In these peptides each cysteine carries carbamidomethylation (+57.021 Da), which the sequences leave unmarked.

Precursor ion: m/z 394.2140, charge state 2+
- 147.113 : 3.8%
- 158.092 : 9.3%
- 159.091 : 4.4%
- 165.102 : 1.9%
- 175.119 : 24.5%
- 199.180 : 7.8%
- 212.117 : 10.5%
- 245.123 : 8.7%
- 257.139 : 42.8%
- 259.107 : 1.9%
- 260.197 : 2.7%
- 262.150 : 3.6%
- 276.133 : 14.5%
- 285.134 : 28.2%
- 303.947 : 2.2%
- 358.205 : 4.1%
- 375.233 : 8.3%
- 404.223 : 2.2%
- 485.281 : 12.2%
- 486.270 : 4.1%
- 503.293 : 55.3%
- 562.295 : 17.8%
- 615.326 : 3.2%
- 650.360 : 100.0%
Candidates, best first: {"HFGSALR": 0.95}
Mods: none
Mass error: -0.3 ppm
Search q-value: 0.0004
Source protein: Protein CASC2, isoform 3 (CASC2, Q6XLA1)
Residues: 57-63
Labelled peaks:
y1: 175.119
y5: 503.293
y6: 650.360
b2: 285.134
y1-NH3: 158.092
y5-H2O: 485.281
y5-NH3: 486.270
a2: 257.139

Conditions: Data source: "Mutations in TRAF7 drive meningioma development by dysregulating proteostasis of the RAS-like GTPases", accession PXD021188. The sample originates from Homo sapiens. Tryptic digests of meningeal cells; about 3 µg peptides on an Ultimate 3000 RSLCnano with in-house C18 column and 140 min gradient, coupled to a Q Exactive HF; data-dependent top-16 acquisition, positive mode, HCD. Conditions of this sample: material: primary meningeal cells; extract: tryptic digest, total proteome. Proteins were proteolysed with trypsin. Acquisition was done on Q Exactive HF.